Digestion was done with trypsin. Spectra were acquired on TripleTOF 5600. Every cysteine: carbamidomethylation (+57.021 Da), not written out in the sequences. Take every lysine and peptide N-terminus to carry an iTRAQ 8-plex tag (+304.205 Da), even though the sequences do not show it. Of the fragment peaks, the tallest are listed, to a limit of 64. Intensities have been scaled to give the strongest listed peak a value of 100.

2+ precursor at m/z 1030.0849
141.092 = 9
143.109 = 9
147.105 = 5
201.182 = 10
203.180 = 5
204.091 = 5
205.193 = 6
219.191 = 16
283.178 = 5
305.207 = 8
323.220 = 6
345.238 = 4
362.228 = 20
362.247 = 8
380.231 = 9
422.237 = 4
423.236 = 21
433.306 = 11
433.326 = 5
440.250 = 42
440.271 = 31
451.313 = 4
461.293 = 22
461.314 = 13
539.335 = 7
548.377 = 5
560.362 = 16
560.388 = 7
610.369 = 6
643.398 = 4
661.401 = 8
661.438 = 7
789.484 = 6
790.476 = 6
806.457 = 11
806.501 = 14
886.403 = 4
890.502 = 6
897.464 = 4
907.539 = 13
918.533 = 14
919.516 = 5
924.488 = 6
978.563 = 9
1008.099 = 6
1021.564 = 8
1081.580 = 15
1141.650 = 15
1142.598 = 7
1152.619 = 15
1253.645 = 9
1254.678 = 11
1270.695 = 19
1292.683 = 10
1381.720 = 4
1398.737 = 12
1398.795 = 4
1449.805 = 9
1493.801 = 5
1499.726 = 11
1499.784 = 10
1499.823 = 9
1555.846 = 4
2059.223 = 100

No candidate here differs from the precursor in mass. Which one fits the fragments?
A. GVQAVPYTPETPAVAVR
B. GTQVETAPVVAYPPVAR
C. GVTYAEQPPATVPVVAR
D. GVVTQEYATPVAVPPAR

GVVTQEYATPVAVPPAR, labeled D.

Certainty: 0.99
What each peak is:
y5 539.34
y6 610.37
y8 806.50
y9 907.54
y10 978.56
y11 1141.65
y12 1270.70
y13 1398.74
y14 1499.78
b1 362.23
b3 560.36
b5 789.48
b6 918.53
b7 1081.58
b8 1152.62
b9 1253.65
b11 1449.81
y4-NH3 423.24
y9-NH3 890.50
y13-NH3 1381.72
b4-H2O 643.40
a2 433.31
precursor-NH3 2+ 1021.56